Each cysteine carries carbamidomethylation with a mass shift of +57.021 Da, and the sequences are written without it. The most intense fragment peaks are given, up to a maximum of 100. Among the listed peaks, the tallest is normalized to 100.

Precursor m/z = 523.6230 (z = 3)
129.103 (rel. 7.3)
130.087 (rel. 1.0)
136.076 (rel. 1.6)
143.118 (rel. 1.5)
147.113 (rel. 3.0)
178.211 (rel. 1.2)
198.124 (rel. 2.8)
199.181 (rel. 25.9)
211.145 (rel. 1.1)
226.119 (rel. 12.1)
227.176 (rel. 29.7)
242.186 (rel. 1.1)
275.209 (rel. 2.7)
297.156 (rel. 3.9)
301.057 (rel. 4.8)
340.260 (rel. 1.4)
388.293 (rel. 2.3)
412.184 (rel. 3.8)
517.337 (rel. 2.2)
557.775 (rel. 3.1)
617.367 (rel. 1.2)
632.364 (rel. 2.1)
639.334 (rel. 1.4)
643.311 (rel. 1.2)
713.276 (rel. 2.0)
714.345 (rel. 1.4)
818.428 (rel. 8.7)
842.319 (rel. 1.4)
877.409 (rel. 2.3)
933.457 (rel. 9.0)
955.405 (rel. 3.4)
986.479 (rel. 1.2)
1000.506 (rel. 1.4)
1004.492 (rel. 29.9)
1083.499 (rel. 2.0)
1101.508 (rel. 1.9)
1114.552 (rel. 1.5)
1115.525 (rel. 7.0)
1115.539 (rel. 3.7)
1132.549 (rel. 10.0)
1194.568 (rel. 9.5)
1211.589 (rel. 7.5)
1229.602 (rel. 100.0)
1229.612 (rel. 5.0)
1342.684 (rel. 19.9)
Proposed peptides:
- LLIPQADGEDELKK - confident, 99%
Molecular formula: C69H117N17O24; Precursor error: +0.9 ppm; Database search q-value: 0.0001; Species: Trichoplusia ni; Order taken from the database: G8-E9
Interpreted peaks: 129.10 = y1-H2O | 130.09 = y1-NH3 | 147.11 = y1 | 198.12 = PQ-CO internal | 199.18 = a2 | 211.15 = IP internal | 226.12 = PQ internal | 227.18 = b2 | 242.19 = LK internal | 275.21 = y2 | 297.16 = PQA internal | 340.26 = b3 | 388.29 = y3 | 412.18 = PQAD internal | 517.34 = y4 | 557.78 = y10-H2O 2+ | 632.36 = y5 | 818.43 = y7 | 933.46 = y8 | 986.48 = y9-H2O | 1004.49 = y9 | 1115.53 = y10-NH3 | 1132.55 = y10 | 1211.59 = y11-H2O | 1229.60 = y11 | 1342.68 = y12

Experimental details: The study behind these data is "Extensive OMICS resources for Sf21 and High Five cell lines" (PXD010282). The study's record names Spodoptera frugiperda and Trichoplusia ni. Sample conditions: strain: High Five; material: cells; extract: tryptic peptides, high pH reversed-phase prefractionated; method: MaxQuant Andromeda peak list, HCD FTMS. Digestion of the proteins employed trypsin. Where isotope peaks gave a fragment's charge, it was converted to its singly charged m/z.